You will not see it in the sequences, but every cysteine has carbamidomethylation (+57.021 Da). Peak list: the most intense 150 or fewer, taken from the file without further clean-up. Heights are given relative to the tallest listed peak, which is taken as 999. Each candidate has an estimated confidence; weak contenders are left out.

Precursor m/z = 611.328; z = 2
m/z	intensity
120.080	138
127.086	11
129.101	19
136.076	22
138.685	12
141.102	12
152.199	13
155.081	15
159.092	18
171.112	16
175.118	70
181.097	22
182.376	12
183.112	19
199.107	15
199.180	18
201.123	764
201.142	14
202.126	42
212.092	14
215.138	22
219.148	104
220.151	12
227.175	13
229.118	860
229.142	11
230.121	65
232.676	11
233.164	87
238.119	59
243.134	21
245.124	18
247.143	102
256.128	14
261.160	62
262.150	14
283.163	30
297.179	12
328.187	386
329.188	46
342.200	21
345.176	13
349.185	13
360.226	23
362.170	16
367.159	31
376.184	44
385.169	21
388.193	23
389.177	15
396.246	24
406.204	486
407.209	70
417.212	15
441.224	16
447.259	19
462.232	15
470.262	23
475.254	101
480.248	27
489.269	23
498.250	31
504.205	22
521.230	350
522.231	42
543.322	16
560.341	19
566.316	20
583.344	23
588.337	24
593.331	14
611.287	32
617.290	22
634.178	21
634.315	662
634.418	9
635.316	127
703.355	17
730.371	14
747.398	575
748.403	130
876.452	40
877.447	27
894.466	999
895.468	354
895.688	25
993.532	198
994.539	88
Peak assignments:
- y1, 175.118
- y2, 262.150
- y3, 349.185
- y4, 406.204
- y5, 521.230
- y6, 634.315
- y7, 747.398
- y8, 894.466
- y9, 993.532
- b2, 229.118
- b3, 328.187
- b4, 475.254
- b5, 588.337
- y2-NH3, 245.124
- y4-H2O, 388.193
- y4-NH3, 389.177
- y5-NH3, 504.205
- y6-NH3, 617.290
- y7-NH3, 730.371
- y8-H2O, 876.452
- a2, 201.123
- a4, 447.259
- a5, 560.341
- internal LL-CO, 199.180
- internal VF-CO, 219.148
- internal LL, 227.175
- internal FL-CO, 233.164
- internal VF, 247.143
- internal FL, 261.160
- internal LLD, 342.200
- internal LVF, 360.226
- internal FLLD, 489.269
- immonium F, 120.080
- a2 isotope, 202.126
- internal VF-CO isotope, 220.151
- b2 isotope, 230.121
- b3 isotope, 329.188
- y4 isotope, 407.209
- y5 isotope, 522.231
- y6 isotope, 635.316
- y7 isotope, 748.403
- y8-H2O isotope, 877.447
- y8 isotope, 895.468
- y9 isotope, 994.539
Best candidate: DLVFLLDGSSR
How sure: confident
Runners-up: n/a
Modified residues: none
Theoretical neutral mass: 1220.6401 Da
Matched intensity: 89%
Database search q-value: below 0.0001
Observed mass: 1220.641 Da
Cleavage: one end was not made by the enzyme
Order not fixed by the main ion series: D1-L2

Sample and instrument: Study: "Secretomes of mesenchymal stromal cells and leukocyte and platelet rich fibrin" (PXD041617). The sample comes from Homo sapiens. The sample: material: L-PRF conditioned medium; extract: conditioned medium, 3 kDa ultrafiltration. The proteins had been digested by trypsin. The fragmentation method was HCD, and the measurements were made on LTQ Orbitrap Elite.